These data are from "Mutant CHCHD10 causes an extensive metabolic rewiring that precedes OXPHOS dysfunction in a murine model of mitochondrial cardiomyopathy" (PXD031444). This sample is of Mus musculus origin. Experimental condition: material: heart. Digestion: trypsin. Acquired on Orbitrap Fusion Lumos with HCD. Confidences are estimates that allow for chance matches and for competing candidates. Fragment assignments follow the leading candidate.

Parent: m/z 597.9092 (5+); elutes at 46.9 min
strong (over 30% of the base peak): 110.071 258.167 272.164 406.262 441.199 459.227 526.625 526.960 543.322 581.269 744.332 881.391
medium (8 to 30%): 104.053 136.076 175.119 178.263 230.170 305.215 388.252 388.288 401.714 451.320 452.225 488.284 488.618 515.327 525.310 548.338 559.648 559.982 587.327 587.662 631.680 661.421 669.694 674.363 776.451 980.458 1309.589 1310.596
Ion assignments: 110.07: imm(H) | 744.33: y5 | 881.39: y6 | 543.32: b2 | 526.96: b8+++ 13C | 406.26: b1 | 526.63: b8+++ | 272.16: b2++ | 459.23: b5++ | 581.27: y4 | 441.20: y6++ | 305.22: whole tag | 175.12: y1 | 452.23: y3 | 104.05: imm(M) | 559.98: b9+++ 13C | 488.62: b7+++ 13C | 401.71: b4++ | 515.33: a2 | 548.34: internal-K[+304.2071]D | 488.28: b7+++ | 674.36: b3 | 136.08: imm(Y) | 1310.60: y10 13C | 559.65: b9+++ | 661.42: internal-DLK[+304.2071] | 776.45: internal-DLK[+304.2071]D | 1309.59: y10 | 980.46: y7 | 525.31: b2-H2O
Call: [+304.2071]-THMQDLK[+304.2071]DVTNNVHYENYR
Match confidence: 0.99
PTMs: a TMTpro tag on the N-terminus and a TMTpro tag on K7
Elemental formula: C117[13C]14H203N33[15N]4O40S
Error: +1.2 ppm
Matched intensity: 85%
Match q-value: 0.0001
Protein: Septin-7 (Septin7, O55131)
Position in protein: 291-309
Precursor neutral mass: 2984.510 Da